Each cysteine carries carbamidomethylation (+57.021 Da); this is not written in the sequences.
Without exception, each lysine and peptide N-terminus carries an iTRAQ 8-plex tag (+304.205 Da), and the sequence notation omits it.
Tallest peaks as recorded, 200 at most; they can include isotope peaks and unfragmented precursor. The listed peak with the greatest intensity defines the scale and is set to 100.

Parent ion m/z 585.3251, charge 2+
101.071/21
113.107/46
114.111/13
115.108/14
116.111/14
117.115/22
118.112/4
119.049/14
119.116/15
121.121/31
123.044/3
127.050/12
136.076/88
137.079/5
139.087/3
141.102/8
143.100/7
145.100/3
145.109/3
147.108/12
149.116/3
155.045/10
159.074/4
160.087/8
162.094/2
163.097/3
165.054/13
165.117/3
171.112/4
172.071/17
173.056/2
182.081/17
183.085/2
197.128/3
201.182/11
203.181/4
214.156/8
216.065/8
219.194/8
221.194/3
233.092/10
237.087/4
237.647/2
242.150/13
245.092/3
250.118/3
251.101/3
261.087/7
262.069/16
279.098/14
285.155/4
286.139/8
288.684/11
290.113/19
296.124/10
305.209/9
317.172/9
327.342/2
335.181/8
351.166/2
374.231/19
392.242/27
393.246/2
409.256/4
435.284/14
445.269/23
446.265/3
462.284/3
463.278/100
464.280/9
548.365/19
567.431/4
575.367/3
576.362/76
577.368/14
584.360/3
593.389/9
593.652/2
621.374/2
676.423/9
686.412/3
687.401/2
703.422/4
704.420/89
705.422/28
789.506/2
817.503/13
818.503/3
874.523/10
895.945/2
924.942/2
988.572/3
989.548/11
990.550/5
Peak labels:
Q immonium: 101.071
reporter: 113.107
reporter: 114.111
reporter: 115.108
reporter: 116.111
reporter: 117.115
reporter: 118.112
reporter: 119.116
reporter: 121.121
Y immonium: 136.076
Y immonium M+1: 137.079
LG internal: 171.112
GN internal: 172.071
y1: 182.081
y1 M+1: 183.085
IQ-28 internal: 214.156
IQ internal: 242.150
y2-17: 279.098
LGN internal: 285.155
y2: 296.124
tag ion: 305.209
b1: 392.242
b1 M+1: 393.246
a2: 435.284
b2-18: 445.269
b2: 463.278
b2 M+1: 464.280
a3: 548.365
b3: 576.362
b3 M+1: 577.368
a4: 676.423
b4-18: 686.412
b4-17: 687.401
b4: 704.420
b4 M+1: 705.422
a5: 789.506
b5: 817.503
b5 M+1: 818.503
b6: 874.523
b7: 988.572
First choice: SAIQLGNY (99%)
Elemental formula: C45[13C]7H84N13[15N]O16 | Calculated mass: 1168.6395 Da | Backbone bonds with an ion: 7 of 7 | Source protein: Decorin (DCN, P07585) | Protein's organism: Homo sapiens | Order not fixed by the main ion series: none

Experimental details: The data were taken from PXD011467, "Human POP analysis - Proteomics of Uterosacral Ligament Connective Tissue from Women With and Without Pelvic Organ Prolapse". The sample originates from Homo sapiens. Conditions of this sample: material: uterosacral ligament connective tissue. The protease here was trypsin. Spectrometer: Q Exactive.